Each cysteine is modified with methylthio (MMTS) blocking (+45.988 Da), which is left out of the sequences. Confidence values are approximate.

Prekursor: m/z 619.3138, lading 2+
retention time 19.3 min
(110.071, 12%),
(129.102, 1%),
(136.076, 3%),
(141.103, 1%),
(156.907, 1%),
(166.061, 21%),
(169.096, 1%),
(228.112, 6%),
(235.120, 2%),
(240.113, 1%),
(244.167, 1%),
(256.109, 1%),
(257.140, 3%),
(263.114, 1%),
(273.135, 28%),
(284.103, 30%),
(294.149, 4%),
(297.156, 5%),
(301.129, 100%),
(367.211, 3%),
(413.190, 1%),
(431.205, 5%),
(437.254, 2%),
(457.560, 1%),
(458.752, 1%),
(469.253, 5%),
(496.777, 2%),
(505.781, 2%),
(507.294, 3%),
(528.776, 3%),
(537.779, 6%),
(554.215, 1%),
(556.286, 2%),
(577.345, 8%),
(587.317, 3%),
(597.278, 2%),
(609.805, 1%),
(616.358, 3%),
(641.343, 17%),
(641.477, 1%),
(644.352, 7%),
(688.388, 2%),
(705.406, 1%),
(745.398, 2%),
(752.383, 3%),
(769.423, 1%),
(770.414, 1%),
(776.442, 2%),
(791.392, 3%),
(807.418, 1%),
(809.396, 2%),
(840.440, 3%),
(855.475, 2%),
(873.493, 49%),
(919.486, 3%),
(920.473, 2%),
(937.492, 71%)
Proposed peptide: YHPAQPLHM(ox)K (99%)
Modified residues: oxidation on M9; Chemical formula: C56H84N16O14S; Calculated monoisotopic mass: 1236.6074 Da; Error: +4.6 ppm; Explained intensity: 78%; Bonds covered: 6 of 9; Neutral mass: 1236.613 Da
Interpreted peaks:
mz,ion
294.149,y2
431.205,y3
641.343,y5
840.440,y7
937.492,y8
469.253,y8 2+
537.779,y9 2+
301.129,b2
597.278,b5
807.418,b7
129.102,y1-H2O
367.211,y3-CH4SO
577.345,y5-CH4SO
705.406,y6-CH4SO
752.383,y6-NH3
776.442,y7-CH4SO
873.493,y8-CH4SO
920.473,y8-NH3
437.254,y8-CH4SO 2+
505.781,y9-CH4SO 2+
273.135,a2
141.103,internal-PA-CO
169.096,internal-PA
235.120,internal-HP
297.156,internal-PAQ
507.294,internal-PAQPL
644.352,internal-PAQPLH
110.071,H immonium
136.076,Y immonium

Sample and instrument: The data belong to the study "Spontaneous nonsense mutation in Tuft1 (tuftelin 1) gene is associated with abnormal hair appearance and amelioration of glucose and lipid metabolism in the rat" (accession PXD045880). The analysed material came from Rattus norvegicus. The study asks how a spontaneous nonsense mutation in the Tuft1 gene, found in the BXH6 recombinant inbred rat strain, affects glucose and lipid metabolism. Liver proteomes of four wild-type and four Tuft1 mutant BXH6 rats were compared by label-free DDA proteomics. The sample: strain: BXH6 recombinant inbred; material: liver; genotype: wild type. The protease here was trypsin. MS instrument: Orbitrap Exploris 480 | fragmentation: HCD.